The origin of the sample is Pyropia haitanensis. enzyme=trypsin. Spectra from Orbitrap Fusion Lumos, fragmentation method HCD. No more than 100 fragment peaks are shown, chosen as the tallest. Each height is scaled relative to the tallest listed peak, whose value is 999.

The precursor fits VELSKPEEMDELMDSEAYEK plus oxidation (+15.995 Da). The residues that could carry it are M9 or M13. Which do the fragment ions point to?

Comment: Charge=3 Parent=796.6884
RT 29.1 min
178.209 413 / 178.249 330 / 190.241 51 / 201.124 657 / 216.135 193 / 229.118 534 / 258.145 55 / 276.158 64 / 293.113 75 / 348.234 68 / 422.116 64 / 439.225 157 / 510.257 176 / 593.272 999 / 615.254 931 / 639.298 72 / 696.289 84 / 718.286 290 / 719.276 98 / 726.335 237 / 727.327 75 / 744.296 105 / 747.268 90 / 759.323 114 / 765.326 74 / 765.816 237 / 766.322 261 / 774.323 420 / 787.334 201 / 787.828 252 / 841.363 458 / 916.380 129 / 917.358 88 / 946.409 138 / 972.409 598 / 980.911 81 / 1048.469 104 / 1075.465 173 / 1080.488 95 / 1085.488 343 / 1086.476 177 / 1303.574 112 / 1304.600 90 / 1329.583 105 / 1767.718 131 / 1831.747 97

Modified at M9: VELSKPEEM[Oxidation]DELMDSEAYEK. With the modification on M9 there is a fit to y8 at 972.409, y9 at 1085.488 and b11 at 1303.574; with it on M13 there is not.

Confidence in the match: 99%
Peak labels: 201.12 -> a2, 972.41 -> y8, 229.12 -> b2, 841.36 -> y7, 1085.49 -> y9, 726.34 -> y6, 510.26 -> y4, 439.23 -> y3, 916.38 -> y15++, 1303.57 -> b11, 1329.58 -> y11, 1831.75 -> y15, 1080.49 -> y18++, 639.30 -> y5, 276.16 -> y2, 258.15 -> y2-H2O